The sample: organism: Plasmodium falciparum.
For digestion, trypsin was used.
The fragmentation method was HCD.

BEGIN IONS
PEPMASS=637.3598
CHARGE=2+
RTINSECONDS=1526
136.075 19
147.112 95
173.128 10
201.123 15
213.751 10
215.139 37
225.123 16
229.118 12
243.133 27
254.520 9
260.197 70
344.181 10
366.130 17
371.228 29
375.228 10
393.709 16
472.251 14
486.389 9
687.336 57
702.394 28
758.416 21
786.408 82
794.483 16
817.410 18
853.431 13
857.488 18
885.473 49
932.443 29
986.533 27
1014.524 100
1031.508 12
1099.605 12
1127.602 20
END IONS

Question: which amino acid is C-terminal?
Lysine, i.e. K.

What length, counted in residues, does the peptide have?
Residues: 11.

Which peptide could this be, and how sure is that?
* SRIDTNVVELK | 0.98

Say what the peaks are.
147.112 is y1, 201.123 is int(ID-CO), 215.139 is int(EL-CO), 225.123 is int(EL-H2O), 229.118 is int(ID), 243.133 is int(EL), 260.197 is y2, 344.181 is b6^2, 371.228 is y3-H2O, 393.709 is b7^2, 472.251 is b4, 687.336 is b6, 758.416 is a7, 786.408 is b7, 857.488 is a8, 885.473 is b8, 1014.524 is b9, 1099.605 is a10, 1127.602 is b10

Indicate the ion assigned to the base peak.
m/z 1014.524 corresponds to b9, i.e. the first 9 residues (SRIDTNVVE), charge 1+.

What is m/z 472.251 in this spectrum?
The signal at m/z 472.251 corresponds to b4, namely the first 4 residues (SRID), charge 1+.

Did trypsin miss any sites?
1 altogether: after R2.